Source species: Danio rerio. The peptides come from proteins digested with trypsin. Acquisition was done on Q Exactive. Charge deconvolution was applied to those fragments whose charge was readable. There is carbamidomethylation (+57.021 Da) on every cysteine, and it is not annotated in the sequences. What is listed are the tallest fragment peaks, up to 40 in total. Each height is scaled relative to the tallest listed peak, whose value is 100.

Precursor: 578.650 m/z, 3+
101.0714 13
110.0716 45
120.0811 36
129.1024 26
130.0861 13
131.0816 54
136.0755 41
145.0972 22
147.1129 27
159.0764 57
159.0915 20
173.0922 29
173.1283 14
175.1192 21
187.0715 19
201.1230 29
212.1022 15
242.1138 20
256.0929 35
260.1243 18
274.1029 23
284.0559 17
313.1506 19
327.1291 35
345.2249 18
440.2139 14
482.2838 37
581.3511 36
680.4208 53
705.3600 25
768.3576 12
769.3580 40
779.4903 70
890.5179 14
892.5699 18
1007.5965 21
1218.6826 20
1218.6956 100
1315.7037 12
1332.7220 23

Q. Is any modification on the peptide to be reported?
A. Nope.

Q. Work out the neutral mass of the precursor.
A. M = (m/z − 1.00728) × 3 = 1732.928 Da.

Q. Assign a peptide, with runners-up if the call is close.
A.
1. SATAANPNDIVVVHGLR: 0.99

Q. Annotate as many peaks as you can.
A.
175.12 y1+ +R
345.22 y3+ +GL
482.28 y4+ +H
581.35 y5+ +V
680.42 y6+ +V
779.49 y7+ +V
892.57 y8+ +I
1007.60 y9+ +D
1218.70 y11+ +PN
159.08 b2+ +SA
260.12 b3+ +T
1315.70 y12-NH3+
242.11 b3-H2O+
313.15 b4-H2O+
131.08 a2+
145.10 internal AT-CO
173.09 internal AT
212.10 internal NP
327.13 internal PND
440.21 internal PNDI
110.07 imm(H)